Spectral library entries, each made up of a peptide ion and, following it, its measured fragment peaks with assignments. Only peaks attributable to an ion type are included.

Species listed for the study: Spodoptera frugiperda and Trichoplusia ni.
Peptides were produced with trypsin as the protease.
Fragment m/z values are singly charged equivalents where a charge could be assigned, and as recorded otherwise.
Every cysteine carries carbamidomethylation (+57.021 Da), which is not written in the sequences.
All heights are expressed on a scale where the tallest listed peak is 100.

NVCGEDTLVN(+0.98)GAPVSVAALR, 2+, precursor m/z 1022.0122
133.043 15 immonium C(cam)
141.102 2 AP-CO internal
169.097 3 AP internal
169.134 2 PV-CO internal
175.119 16 y1
186.124 21 a2
197.128 2 PV internal
214.119 12 b2
215.139 2 TL internal
218.060 8 CG internal
242.150 3 VAA internal
260.106 2 VC internal
284.161 2 PVS internal
288.203 4 y2
347.101 17 CGE internal
357.122 2 b3-NH3
359.239 6 y3
374.149 11 b3
403.145 2 GEDT internal
430.277 11 y4
462.129 18 CGED internal
529.346 3 y5
560.214 2 b5
616.378 10 y6
758.280 3 b7-H2O
759.262 4 b7-NH3
776.285 4 b7
812.499 31 y8
871.358 2 b8-H2O
872.352 4 b8-NH3
883.534 11 y9
889.380 4 b8
940.557 70 y10
1038.558 11 y11-NH3
1055.584 100 y11
1136.635 5 y12-H2O
1154.653 62 y12
1267.744 15 y13
1368.788 11 y14
1483.809 9 y15
1669.874 8 y17
Estimated confidence: 0.99

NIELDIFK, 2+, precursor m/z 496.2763
120.081 37 immonium F
129.102 34 y1-H2O
130.086 23 y1-NH3
147.113 38 y1
200.139 100 a2
211.108 6 b2-NH3
228.134 9 b2
294.181 41 y2
340.150 19 b3-NH3
342.203 5 LDI internal
358.160 20 ELD internal
407.267 12 y3
471.246 5 IELD internal
522.293 11 y4
635.376 16 y5
746.407 11 y6-H2O
764.419 28 y6
Estimated confidence: 0.95

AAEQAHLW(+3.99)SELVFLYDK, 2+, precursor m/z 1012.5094
110.071 64 immonium H
120.081 97 immonium F
129.102 58 y1-H2O
130.086 42 y1-NH3
136.076 73 immonium Y
143.082 23 b2
147.112 87 y1
262.139 81 y2
425.201 100 y3
538.285 58 y4
580.283 40 a6
608.277 65 b6
685.354 75 y5
721.363 58 b7
911.438 25 b8
1113.578 33 y9
1127.510 38 b10
1240.592 86 b11
1286.636 23 y10-NH3
1303.658 44 y10
1339.657 64 b12
1416.740 27 y11
1486.740 29 b13
1553.797 22 y12
Estimated confidence: 0.90

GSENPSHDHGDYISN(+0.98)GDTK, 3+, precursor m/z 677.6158
110.072 28 immonium H
117.066 21 a2
127.050 42 b2-H2O
129.102 47 y1-H2O
130.086 22 y1-NH3
136.076 24 immonium Y
145.061 30 b2
147.113 36 y1
189.087 8 SE-CO internal
199.071 14 SE-H2O internal
216.098 5 EN-CO internal
217.082 11 SE internal
225.098 6 SH internal
226.082 24 EN-H2O internal
230.150 18 y2-H2O
244.093 16 EN internal
248.161 100 y2
253.093 15 HD internal
256.093 42 b3-H2O
274.103 10 b3
288.083 7 N(+0.98)GD internal
363.188 9 y3
370.136 6 b4-H2O
375.114 16 SN(+0.98)GD internal
420.209 34 y4
437.178 11 PSHD internal
535.238 18 y5
574.236 5 PSHDH internal
622.268 41 y6
735.353 10 y7
898.416 9 y8
933.381 5 a9
961.374 5 b9
1070.463 10 y10
1116.399 17 b11-NH3
1133.423 22 b11
1207.522 8 y11
1279.466 4 b12-NH3
1322.551 5 y12
1459.605 11 y13
1546.638 9 y14
1625.681 7 y15-H2O
1643.692 26 y15
Estimated confidence: 0.99

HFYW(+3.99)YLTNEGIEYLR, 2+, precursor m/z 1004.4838
110.072 78 immonium H
120.081 22 immonium F
136.076 20 immonium Y
171.113 5 GI internal
175.119 24 y1
244.093 4 NE internal
257.140 79 a2
285.134 100 b2
288.203 4 y2
354.142 4 YW(+3.99) internal
430.187 46 b3-H2O
448.199 12 b3
451.267 9 y3
580.309 5 y4
638.269 7 b4
750.417 19 y6
773.341 8 a5
801.332 4 b5
879.454 5 y7
993.499 10 y8
1094.549 23 y9
1207.631 29 y10
1370.696 27 y11
1428.650 6 b11
1543.737 17 y12-NH3
1560.773 19 y12
1723.832 55 y13
1870.886 9 y14
Estimated confidence: 0.90